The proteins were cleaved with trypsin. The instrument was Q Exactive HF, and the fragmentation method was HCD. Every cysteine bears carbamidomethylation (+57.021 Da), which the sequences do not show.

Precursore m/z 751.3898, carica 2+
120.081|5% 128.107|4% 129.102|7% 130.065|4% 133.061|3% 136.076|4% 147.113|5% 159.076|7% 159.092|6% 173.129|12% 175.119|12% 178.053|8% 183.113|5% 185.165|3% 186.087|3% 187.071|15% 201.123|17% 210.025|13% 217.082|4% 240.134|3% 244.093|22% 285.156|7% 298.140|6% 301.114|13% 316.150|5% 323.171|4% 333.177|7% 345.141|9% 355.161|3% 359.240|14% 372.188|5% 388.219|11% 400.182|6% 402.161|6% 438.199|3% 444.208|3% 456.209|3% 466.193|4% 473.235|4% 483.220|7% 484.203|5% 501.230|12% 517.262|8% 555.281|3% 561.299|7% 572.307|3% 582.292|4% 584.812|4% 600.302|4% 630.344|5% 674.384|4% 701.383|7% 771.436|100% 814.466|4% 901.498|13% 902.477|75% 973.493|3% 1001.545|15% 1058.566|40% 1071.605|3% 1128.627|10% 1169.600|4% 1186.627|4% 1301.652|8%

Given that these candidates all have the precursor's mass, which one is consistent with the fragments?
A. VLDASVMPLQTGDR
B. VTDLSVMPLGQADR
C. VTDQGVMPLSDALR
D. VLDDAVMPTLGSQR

Choice C (VTDQGVMPLSDALR). In terms of matched b and y ions, the counts are 1 for A, 5 for B, 15 for C and 1 for D.

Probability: 99%
Peak annotations: 159.08 int DA-CO | 173.13 a2+ | 175.12 y1+ | 183.11 b2-H2O+ | 186.09 int QG | 187.07 int DA | 201.12 b2+ | 217.08 int TD | 244.09 int DQ | 285.16 int QGV | 298.14 b3-H2O+ | 301.11 int DQG | 316.15 b3+ | 345.14 int TDQ | 359.24 y3+ | 400.18 int DQGV | 402.16 int TDQG | 444.21 b4+ | 473.24 a5+ | 483.22 b5-H2O+ | 484.20 b5-NH3+ | 501.23 b5+ | 561.30 y5+ | 572.31 a6+ | 582.29 b6-H2O+ | 584.81 y11-H2O++ | 600.30 b6+ | 674.38 y6+ | 771.44 y7+ | 902.48 y8+ | 1001.55 y9+ | 1058.57 y10+ | 1169.60 y11-NH3+ | 1186.63 y11+ | 1301.65 y12+